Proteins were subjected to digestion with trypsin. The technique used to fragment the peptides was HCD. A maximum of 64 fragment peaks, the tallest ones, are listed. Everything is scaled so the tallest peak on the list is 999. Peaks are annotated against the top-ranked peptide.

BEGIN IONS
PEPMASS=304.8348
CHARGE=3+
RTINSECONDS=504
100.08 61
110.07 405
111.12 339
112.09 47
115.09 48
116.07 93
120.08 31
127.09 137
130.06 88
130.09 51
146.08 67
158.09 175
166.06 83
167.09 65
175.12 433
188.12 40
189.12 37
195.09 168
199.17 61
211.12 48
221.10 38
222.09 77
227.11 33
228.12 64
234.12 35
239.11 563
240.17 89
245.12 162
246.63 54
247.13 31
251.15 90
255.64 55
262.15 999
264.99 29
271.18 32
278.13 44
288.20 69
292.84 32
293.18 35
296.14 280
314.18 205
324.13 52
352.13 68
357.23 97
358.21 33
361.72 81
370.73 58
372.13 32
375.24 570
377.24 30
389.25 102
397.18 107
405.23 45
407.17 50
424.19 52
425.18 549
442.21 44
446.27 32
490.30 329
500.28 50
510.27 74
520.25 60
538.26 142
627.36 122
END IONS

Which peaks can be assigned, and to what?
- y1 +R, 175.12
- y2 +S, 262.15
- y3 +L, 375.24
- y3++, 188.12
- b2 +TH, 239.11
- b3 +G, 296.14
- b4 +E, 425.18
- b5 +I, 538.26
- y1-NH3, 158.09
- y2-NH3, 245.12
- y3-H2O, 357.23
- y3-NH3, 358.21
- b2-H2O, 221.10
- b3-H2O, 278.13
- b4-H2O, 407.17
- b5-H2O, 520.25
- a2, 211.12
- a4, 397.18
- a5, 510.27
- internal HG-CO, 167.09
- internal HG, 195.09
- internal HGE, 324.13
- imm(H), 110.07
- imm(R-NH3), 112.09

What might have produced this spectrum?
THGEILSR
Reliability: high

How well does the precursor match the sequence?
We calculate m/z 304.8348, so the error is +0.1 ppm.

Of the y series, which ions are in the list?
y1, y2 and y3.

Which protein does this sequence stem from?
ABC-type transport system, multidrug-family ATP-binding/permease (CD630_22100, Q185Z8), residues 144 to 151.

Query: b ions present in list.
b2, b3, b4 and b5.